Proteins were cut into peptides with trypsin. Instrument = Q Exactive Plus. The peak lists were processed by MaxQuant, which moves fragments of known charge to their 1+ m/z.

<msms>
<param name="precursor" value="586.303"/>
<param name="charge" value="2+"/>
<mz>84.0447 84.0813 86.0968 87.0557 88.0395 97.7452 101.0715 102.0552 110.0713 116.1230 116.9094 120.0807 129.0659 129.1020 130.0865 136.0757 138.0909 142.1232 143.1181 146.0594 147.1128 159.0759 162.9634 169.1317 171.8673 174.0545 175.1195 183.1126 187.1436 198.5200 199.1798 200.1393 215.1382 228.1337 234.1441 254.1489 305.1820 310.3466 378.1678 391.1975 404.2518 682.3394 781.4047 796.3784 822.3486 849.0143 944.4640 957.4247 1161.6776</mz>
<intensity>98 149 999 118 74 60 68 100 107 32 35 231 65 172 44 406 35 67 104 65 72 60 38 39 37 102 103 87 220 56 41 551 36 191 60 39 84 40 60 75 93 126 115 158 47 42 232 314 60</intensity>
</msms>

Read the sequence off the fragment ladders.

The precursor appears at m/z 586.303 with charge 2+; its neutral mass is 1170.591 Da.

The y ions, taken from the C-terminus, build up from water plus a proton (19.018):
y1 147.1128: +128.0950 = K
y2 234.1441: +87.0313 = S
y3 305.1820: +71.0379 = A
y4 404.2518: +99.0698 = V
y6 682.3394: +278.0876 = possibly D + Y, or M + M(+15.99) (order not shown)
y7 781.4047: +99.0653 = V
y8 944.4640: +163.0593 = Y
Step from the final y ion to the whole peptide (MH+): 227.13 = possibly A + R, or L/I + N, or Q + V (order not shown)

We read the b series from the N-terminus, starting from a proton (1.007):
b2 228.1337: +227.1264 = possibly A + R, or L/I + N, or Q + V (order not shown)
b3 391.1975: +163.0638 = Y

From these steps alone: [227.1264]YV[278.0876]VASK.

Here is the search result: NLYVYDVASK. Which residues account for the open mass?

NL accounts for the 227.1264 gap (calc. 227.127).
YD accounts for the 278.0876 gap (calc. 278.090).
Its calculated mass is 1170.592 Da, and the precursor gives 1170.591.

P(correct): 0.99
Fragment annotation:
immonium L/I 86.0968
a2 200.1393
immonium Y 136.0757
y8 944.4640
b2 228.1337
y1-H2O 129.1020
immonium K-NH3 84.0813
y6 682.3394
a1 87.0557
y7 781.4047
y4 404.2518
y3 305.1820
b3 391.1975
immonium D 88.0395
y1 147.1128
internal AS 159.0759
y2 234.1441
internal VYD 378.1678
y1-NH3 130.0865